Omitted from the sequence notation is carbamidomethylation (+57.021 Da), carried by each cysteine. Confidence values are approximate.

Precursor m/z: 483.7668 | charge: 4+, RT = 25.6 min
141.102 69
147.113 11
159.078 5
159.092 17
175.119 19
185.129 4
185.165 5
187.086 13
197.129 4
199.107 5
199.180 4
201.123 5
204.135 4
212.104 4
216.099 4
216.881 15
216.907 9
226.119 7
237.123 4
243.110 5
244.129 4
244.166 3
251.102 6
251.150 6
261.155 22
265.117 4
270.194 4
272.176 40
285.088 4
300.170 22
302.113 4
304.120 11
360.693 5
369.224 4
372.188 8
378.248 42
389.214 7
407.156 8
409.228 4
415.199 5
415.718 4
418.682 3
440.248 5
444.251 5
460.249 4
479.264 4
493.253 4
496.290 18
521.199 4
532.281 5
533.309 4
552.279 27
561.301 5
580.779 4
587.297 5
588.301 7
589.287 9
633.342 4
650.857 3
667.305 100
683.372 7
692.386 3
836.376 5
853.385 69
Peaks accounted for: y1 (175.12), y6++ (378.25), b2 (270.19), b4 (496.29), b5 (633.34), b6++ (360.69), b10++ (589.29), b7-H2O++ (415.72), b10-NH3++ (580.78), precursor-H2O++++ (479.26)
Suggested sequence: RLPEHSQVDDPTLLRR
Confidence: highly likely, 90%
Theoretical neutral mass: 1931.0337 Da
Error: +2.3 ppm
Share of listed intensity explained: 16%
Backbone bonds with an ion: 6 of 15
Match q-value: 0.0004
Species: Bos taurus
Observed mass: 1931.038 Da
Order not shown by the fragments: R1-L2, P3-E4, Q7-D10, P11-R15
Probably mixed in: IWDYQNK (2+, m/z 483.74): y1 (147.11), y2 (261.16), b2 (300.17), y3 (389.21), b3 (415.20), y4 (552.28), y5 (667.31), y6 (853.39)

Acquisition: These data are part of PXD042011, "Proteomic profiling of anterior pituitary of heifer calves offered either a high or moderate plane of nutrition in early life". This one is from Bos taurus. The sample: material: anterior pituitary; treatment: high plane of nutrition; time: 21 weeks of age. Digestion of the proteins employed trypsin. Measured on Q Exactive HF (HCD).